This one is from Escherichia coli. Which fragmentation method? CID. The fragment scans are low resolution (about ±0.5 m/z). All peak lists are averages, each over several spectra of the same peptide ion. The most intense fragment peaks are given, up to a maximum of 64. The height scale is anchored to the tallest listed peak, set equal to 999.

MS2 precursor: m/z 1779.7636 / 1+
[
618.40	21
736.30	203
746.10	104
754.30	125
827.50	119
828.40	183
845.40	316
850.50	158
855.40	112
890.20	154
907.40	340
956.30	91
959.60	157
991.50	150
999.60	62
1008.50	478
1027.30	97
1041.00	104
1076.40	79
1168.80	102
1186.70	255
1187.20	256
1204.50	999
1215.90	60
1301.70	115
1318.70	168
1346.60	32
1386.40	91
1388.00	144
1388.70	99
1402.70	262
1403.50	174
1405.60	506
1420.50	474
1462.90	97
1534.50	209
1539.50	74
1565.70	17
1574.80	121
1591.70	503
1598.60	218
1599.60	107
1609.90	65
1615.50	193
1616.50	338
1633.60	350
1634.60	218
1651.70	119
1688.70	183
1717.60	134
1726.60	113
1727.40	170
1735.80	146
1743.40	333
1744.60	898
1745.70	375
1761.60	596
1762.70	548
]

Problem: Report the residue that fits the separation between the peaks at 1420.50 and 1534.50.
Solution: The spacing of 114.00 matches asparagine (N), whose residue mass is 114.04.

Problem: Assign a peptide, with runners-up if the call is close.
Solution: GMGESNPVTGNTC[Carbamidomethyl]DNVK (firm, 99%)

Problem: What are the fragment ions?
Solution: {"736.30": "y6", "907.40": "y8", "1008.50": "y9", "1204.50": "y11", "1318.70": "y12", "1405.60": "y13", "1591.70": "y15", "1420.50": "b14", "1534.50": "b15", "1633.60": "b16", "754.30": "b8-18", "855.40": "b9-18", "845.40": "a9", "1761.60": "parent-18", "1634.60": "b16+i"}

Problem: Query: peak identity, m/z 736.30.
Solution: The peak at m/z 736.30 is y6: the last 6 residues (TCDNVK), charge 1+.

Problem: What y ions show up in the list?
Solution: y6, y8, y9, y11, y12, y13 and y15.

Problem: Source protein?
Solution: Outer membrane protein A (ompA, P0A910), residues 299 to 315.